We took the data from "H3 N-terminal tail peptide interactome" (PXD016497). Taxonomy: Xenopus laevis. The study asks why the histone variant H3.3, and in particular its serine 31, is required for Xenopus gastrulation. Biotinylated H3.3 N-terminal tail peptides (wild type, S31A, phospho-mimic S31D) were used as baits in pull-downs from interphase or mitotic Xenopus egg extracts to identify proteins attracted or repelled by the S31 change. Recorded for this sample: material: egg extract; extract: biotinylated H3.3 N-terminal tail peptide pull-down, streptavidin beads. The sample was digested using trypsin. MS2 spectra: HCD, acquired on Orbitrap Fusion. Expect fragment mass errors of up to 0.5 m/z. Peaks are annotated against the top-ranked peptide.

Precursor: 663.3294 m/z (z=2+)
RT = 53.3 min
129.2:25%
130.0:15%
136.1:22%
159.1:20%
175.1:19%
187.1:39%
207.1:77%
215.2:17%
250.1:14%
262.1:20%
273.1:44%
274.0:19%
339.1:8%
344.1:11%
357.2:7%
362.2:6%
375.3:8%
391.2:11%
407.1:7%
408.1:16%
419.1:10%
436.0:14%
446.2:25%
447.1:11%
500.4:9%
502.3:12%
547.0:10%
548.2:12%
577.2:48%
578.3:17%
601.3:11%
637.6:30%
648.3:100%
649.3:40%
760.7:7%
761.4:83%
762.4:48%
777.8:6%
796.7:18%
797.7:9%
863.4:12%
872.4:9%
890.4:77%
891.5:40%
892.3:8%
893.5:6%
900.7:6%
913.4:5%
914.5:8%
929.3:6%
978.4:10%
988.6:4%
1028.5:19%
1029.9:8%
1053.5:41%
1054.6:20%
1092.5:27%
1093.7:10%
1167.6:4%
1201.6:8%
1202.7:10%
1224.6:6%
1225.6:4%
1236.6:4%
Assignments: y1 +R at 175.1; y2 +S at 262.1; y3 +L at 375.3; y4 +A at 446.2; y5 +M at 577.2; y6 +A at 648.3; y7 +L at 761.4; y8 +E at 890.4; y9 +Y at 1053.5; y10 +N at 1167.6; y11 +G at 1224.6; b2 +TG at 159.1; b3 +N at 273.1; y3-18 at 357.2; y8-18 at 872.4; b4-17 at 419.1; b5-17 at 548.2; b8-17 at 863.4; a4 at 408.1; Imm-Y at 136.1; y5 iso1 at 578.3; y6 iso1 at 649.3; y7 iso1 at 762.4; y8 iso1 at 891.5; y9 iso1 at 1054.6; y11 iso1 at 1225.6
Sequence: TGNYELAMALSR, probability 99%
Modified residues: none
Elemental formula: C56H92N16O19S
Calculated monoisotopic mass: 1324.6445 Da
Mass error: -0.2 ppm
Matched intensity: 59%
Cleavages seen: 11 of 11
Stretches of unproven order: none